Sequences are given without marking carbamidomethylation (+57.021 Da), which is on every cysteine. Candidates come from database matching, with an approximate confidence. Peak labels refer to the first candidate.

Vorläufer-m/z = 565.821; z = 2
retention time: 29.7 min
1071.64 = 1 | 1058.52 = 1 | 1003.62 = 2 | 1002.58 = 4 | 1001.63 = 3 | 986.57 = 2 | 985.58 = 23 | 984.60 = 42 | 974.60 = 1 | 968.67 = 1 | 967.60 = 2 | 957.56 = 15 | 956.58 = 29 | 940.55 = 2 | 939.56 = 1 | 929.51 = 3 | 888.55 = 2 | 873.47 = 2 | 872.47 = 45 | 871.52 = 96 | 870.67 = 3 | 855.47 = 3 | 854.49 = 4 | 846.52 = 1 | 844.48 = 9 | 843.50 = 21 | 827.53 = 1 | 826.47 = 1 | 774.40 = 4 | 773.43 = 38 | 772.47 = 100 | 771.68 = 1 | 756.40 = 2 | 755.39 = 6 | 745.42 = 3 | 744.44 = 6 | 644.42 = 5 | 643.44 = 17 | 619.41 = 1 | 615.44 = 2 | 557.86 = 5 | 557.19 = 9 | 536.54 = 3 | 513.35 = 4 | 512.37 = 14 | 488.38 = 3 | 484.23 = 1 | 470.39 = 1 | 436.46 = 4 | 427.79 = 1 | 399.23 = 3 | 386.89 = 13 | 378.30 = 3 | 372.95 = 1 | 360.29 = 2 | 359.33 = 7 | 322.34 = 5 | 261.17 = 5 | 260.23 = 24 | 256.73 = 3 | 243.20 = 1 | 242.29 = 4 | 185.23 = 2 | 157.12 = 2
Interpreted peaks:
260.23 → y2
359.33 → y3
488.38 → y4
399.23 → b3
512.37 → b4
256.73 → b4++
643.44 → b5
772.47 → b6
386.89 → b6++
871.52 → b7
984.60 → b8
242.29 → y2-H2O
755.39 → b6-NH3
854.49 → b7-NH3
967.60 → b8-NH3
615.44 → a5
744.44 → a6
843.50 → a7
956.58 → y8-H2O or a8
557.19 → parent-H2O++
360.29 → y3 iso1
513.35 → b4 iso1
644.42 → b5 iso1
756.40 → b6-NH3 iso1
773.43 → b6 iso1
855.47 → b7-NH3 iso1
872.47 → b7 iso1
968.67 → b8-NH3 iso1
985.58 → b8 iso1
Leading candidate: RQNLMEVIK
Reliability: 99%
PTMs: none; Calculated monoisotopic mass: 1129.6278 Da; Cleavages seen: 6 of 8; Neutral mass: 1129.627 Da

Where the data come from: Sample details: organism: enrichment culture (Acetobacterium wieringae and Comamonas sp.); material: cells; medium: H2/bicarbonate minimal medium; treatment: isoprene; time: 10 days. Protease used: trypsin. Spectra were acquired by HCD fragmentation; the instrument was Orbitrap Fusion Lumos. Expect fragment mass errors of up to 0.5 m/z.